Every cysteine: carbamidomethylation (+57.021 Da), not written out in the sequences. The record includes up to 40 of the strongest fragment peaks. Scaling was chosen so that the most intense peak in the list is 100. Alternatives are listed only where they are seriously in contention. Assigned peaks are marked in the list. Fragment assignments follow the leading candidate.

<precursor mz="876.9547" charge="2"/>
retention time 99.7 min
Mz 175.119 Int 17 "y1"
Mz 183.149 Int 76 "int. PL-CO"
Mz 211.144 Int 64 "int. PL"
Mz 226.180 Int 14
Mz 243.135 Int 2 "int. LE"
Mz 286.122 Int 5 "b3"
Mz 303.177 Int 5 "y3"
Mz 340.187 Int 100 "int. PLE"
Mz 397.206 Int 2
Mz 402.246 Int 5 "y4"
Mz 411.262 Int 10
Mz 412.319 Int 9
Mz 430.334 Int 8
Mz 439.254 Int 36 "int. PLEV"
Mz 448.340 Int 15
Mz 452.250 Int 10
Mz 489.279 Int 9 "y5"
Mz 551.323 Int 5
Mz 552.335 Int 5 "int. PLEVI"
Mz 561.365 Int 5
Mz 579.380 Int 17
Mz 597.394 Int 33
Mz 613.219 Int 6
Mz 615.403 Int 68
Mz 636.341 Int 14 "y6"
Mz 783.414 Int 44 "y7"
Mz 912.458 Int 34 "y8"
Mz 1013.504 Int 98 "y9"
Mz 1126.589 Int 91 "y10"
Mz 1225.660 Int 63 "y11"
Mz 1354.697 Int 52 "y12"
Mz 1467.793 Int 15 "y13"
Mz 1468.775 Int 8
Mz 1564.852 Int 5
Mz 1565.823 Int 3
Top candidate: GMPLEVITEFFSVGAR (confidence 99%)
Mods: none | Precursor mass error: +1.8 ppm | Share of listed intensity explained: 77% | Backbone bonds with an ion: 12 of 15 | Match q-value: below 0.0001 | Observed mass: 1751.895 Da

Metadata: Sample organism: Arabidopsis thaliana. Recorded for this sample: strain: Col-0; material: roots; treatment: naphthyl acetic acid; dose: 5 µM; time: 3 days after treatment (17 days growth); medium: 0.3x Murashige and Skoog, 1% sucrose, liquid; extract: anti-GFP co-immunoprecipitation of crosslinked microsomes. Proteolysis: trypsin. Mass spectrometer: Q Exactive.